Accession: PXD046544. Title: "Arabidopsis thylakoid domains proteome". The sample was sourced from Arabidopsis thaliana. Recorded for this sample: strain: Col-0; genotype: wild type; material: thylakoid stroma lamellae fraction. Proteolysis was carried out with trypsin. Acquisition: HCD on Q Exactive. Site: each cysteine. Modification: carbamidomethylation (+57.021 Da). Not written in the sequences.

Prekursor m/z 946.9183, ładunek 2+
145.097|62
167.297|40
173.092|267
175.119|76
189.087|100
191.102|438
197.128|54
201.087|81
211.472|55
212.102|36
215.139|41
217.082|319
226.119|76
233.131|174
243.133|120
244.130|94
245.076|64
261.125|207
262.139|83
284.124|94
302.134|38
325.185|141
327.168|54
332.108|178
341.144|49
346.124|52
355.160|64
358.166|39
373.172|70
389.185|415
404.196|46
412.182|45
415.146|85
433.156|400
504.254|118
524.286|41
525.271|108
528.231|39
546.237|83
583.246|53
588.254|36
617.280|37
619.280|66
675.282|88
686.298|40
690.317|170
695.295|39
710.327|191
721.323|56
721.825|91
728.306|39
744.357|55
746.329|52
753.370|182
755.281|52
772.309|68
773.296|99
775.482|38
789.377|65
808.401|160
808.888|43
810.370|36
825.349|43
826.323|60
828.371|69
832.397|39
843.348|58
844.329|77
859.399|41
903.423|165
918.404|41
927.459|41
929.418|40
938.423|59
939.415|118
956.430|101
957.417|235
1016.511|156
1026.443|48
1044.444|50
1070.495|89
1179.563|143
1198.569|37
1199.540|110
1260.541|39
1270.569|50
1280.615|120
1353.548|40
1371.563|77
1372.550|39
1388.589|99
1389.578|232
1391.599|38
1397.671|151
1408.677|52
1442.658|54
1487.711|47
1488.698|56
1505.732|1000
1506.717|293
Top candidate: SEDTPN[+0.9840]GAALSTDEIEATA (highly likely, 90%)
Chemical formula: C76H121N19O37
Calculated mass: 1891.8171 Da
Bond coverage: 10 of 18
Labelled peaks:
173.092 → y2-H2O
189.087 → a2
191.102 → y2
217.082 → b2
244.130 → y3-H2O
262.139 → y3
284.124 → internal EAT-H2O
302.134 → internal EAT
332.108 → b3
341.144 → internal PN[+0.9840]GA
346.124 → internal EDT
373.172 → y4-H2O
412.182 → internal PN[+0.9840]GAA
415.146 → b4-H2O
433.156 → b4
755.281 → b8-H2O
773.296 → b8
826.323 → b9-H2O
844.329 → b9
918.404 → y9-H2O
929.418 → a10
939.415 → b10-H2O
957.417 → b10
1026.443 → b11-H2O
1044.444 → b11
1371.563 → b14-H2O
1372.550 → b14-NH3
1389.578 → b14
1442.658 → y15-H2O